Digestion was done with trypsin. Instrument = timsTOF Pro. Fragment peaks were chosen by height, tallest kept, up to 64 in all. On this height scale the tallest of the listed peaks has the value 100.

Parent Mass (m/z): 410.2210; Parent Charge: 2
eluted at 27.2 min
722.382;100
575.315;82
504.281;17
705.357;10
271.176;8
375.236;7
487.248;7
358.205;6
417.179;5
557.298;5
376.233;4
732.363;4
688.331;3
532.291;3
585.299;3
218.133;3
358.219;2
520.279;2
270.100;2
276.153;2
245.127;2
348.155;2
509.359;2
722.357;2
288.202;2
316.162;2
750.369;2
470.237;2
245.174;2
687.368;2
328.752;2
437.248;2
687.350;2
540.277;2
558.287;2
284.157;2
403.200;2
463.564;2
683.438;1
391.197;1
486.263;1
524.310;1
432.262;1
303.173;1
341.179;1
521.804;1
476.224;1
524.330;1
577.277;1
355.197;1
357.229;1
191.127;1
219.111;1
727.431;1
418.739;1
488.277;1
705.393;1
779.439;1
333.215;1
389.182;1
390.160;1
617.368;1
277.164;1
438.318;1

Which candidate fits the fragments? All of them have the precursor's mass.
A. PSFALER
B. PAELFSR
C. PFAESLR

C, namely PFAESLR. Compare the matched b and y ions: 3 for A, 2 for B and 7 for C.

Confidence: 99%
Assigned peaks:
y6: 722.382
y5: 575.315
y4: 504.281
y6-NH3: 705.357
y2-NH3: 271.176
y3: 375.236
y4-NH3: 487.248
y3-NH3: 358.205
y5-H2O: 557.298
b2: 245.127
int FAE: 348.155
y2: 288.202
b3: 316.162
y5-NH3: 558.287
y4-H2O: 486.263
y3-H2O: 357.229
int FA: 219.111